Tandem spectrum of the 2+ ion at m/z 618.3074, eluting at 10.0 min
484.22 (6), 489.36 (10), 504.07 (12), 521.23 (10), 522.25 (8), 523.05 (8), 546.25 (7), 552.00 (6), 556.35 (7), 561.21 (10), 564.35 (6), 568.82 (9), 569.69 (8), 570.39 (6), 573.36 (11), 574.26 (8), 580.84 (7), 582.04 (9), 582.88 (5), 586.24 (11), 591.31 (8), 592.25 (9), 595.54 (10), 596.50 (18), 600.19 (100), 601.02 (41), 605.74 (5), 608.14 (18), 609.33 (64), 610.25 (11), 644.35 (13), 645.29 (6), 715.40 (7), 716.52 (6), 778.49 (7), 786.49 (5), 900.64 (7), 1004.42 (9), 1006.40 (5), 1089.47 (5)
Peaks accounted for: b5-17 at 504.07; b5 at 521.23; y5-17 at 556.35; a6 at 564.35; y5 at 573.36; b6 at 592.25; parent-18(2+) at 609.33; y6 at 644.35; y7 at 715.40; y8 at 786.49; y9 at 900.64; b11 at 1089.47
Top hit: M(diox)ATNAAAQNAIK, fairly confident, 85%
PTMs: dioxidation on M1 | Molecular formula: C49H86N16O19S | Calculated monoisotopic mass: 1234.5976 Da | Mass error: +2.2 ppm | Matched intensity: 30% | Species: Homo sapiens | Precursor neutral mass: 1234.600 Da | Order not fixed by the main ion series: M1-T3, Q8-I11

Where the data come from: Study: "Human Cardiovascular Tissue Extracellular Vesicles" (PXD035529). Experimental condition: organism: Homo sapiens; material: carotid artery tissue extracellular vesicles. For digestion, trypsin was used. MS instrument: Orbitrap Fusion Lumos | fragmentation: CID. Fragment masses are of low resolution, good to about 0.5 m/z.